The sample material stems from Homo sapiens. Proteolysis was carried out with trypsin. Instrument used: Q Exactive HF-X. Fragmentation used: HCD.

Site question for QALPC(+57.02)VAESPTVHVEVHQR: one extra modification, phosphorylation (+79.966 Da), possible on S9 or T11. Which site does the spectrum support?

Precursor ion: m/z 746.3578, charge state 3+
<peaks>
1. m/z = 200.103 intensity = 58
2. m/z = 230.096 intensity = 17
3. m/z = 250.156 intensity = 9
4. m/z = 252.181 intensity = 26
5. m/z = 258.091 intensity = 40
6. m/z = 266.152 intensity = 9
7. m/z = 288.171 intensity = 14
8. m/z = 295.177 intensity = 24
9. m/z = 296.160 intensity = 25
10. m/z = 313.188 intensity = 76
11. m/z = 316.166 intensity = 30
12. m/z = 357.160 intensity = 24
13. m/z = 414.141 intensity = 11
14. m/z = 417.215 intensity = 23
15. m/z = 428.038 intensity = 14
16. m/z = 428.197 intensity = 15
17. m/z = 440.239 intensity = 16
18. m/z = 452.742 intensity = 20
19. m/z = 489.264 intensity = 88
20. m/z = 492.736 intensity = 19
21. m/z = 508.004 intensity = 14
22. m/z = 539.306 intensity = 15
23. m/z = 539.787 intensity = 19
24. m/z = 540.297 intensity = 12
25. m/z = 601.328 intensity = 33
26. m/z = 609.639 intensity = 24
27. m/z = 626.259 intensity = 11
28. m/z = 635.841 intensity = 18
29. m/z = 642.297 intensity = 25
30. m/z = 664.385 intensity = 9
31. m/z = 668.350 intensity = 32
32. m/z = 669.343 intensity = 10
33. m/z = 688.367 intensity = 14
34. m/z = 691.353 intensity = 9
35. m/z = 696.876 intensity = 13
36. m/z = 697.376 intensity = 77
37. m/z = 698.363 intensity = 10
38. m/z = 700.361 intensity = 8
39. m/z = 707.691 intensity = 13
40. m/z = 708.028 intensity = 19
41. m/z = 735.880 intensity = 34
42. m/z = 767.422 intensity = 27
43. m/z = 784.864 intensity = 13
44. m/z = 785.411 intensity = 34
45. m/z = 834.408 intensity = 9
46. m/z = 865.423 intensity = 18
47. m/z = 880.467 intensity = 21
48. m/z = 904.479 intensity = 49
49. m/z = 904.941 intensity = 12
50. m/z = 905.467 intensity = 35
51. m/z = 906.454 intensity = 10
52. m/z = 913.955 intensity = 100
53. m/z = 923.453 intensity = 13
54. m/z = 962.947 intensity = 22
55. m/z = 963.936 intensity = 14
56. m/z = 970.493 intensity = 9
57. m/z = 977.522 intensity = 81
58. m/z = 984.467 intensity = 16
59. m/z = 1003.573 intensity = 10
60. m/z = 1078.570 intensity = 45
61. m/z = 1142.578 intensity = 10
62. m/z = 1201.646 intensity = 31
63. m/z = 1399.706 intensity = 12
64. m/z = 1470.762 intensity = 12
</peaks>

Modification site S9, peptide QALPC(+57.02)VAES(+79.97)PTVHVEVHQR. The evidence from y10++ at 601.328 and y10 at 1201.646 fits S9 and not T11.

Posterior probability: 0.99
Peaks accounted for: 440.239: y3 +HQR, 539.306: y4 +V, 668.350: y5 +E, 767.422: y6 +V, 904.479: y7 +H, 452.742: y7++, 1201.646: y10 +PTV, 601.328: y10++, 784.864: y13++ +AES(+79.97), 834.408: y14++ +V, 962.947: y16++ +PC(+57.02), 642.297: y16+++, 200.103: b2 +QA, 313.188: b3 +L, 669.343: b6 +PC(+57.02)V, 635.841: y11-H3PO4++, 1399.706: y12-H3PO4, 700.361: y12-H3PO4++, 1470.762: y13-H3PO4, 735.880: y13-H3PO4++, 785.411: y14-H3PO4++, 865.423: y15-H3PO4++, 913.955: y16-H3PO4++, 970.493: y17-H3PO4++, 295.177: b3-H2O, 296.160: b3-NH3, 230.096: internal PC(+57.02)-CO, 258.091: internal PC(+57.02), 357.160: internal PC(+57.02)V, 428.197: internal PC(+57.02)VA